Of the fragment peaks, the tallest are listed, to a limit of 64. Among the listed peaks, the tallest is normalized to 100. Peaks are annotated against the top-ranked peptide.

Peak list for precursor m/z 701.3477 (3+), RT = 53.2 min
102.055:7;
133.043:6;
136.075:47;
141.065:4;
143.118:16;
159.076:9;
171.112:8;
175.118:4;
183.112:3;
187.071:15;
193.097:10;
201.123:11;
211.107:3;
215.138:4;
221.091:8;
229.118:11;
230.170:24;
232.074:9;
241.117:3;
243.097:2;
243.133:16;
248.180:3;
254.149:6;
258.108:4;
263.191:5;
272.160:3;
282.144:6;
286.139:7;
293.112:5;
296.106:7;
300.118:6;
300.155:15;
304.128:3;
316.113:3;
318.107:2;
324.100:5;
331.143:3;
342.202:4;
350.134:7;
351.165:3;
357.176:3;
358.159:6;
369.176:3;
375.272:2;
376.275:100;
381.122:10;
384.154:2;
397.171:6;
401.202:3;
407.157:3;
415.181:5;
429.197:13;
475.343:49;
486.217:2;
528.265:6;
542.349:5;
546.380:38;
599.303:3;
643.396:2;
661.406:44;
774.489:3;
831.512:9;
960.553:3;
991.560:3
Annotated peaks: 376.275: y1 +K[TMT6plex], 475.343: y2 +V, 546.380: y3 +A, 661.406: y4 +D, 774.489: y5 +I, 831.512: y6 +G, 960.553: y7 +E, 187.071: b2 +AD, 300.155: b3 +I, 429.197: b4 +E, 528.265: b5 +V, 599.303: b6 +A, 643.396: y4-H2O, 282.144: b3-H2O, 159.076: a2, 272.160: a3, 401.202: a4, 143.118: int VA-CO, 171.112: int VA, 193.097: int YG-CO, 201.123: int DI-CO, 215.138: int IE-CO, 221.091: int YG, 229.118: int DI, 232.074: int AC[Carbamidomethyl], 243.133: int IE, 286.139: int GID, 293.112: int YE, 296.106: int C[Carbamidomethyl]Y-CO, 324.100: int C[Carbamidomethyl]Y, 331.143: int VAC[Carbamidomethyl], 342.202: int IEV, 350.134: int GYE, 357.176: int GIDA, 358.159: int DIE, 381.122: int C[Carbamidomethyl]YG, 384.154: int YGY, 407.157: int GYEG, 415.181: int EGID, 102.055: imm E, 133.043: imm C(cam), 136.075: imm Y, 230.170: whole tag
Hits:
1) ADIEVAC[Carbamidomethyl]YGYEGIDAVK[TMT6plex] | 99%
Modifications: carbamidomethylation on C7 and a TMT 6/10/11-plex tag on K17 | Formula: C90[13C]4H145N20[15N]O31S | Precursor mass error: -1.3 ppm | Intensity explained: 88% | Protein match: Eukaryotic translation initiation factor 2 subunit 1 (Eif2s1, Q6ZWX6) | Location: 193-209 | Species: Mus musculus | Precursor neutral mass: 2101.021 Da | Order taken from the database: A1-D2, C7-Y10

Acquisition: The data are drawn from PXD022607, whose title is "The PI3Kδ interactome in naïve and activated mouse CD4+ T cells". Sample organism: Mus musculus. Sample details: material: CD4+ T cell blasts; extract: streptavidin affinity purification; mixed: p110δ-AviTag vs control pull-down, unstimulated vs TCR-stimulated. Proteolysis was carried out with trypsin. Acquired on Q Exactive Plus with HCD.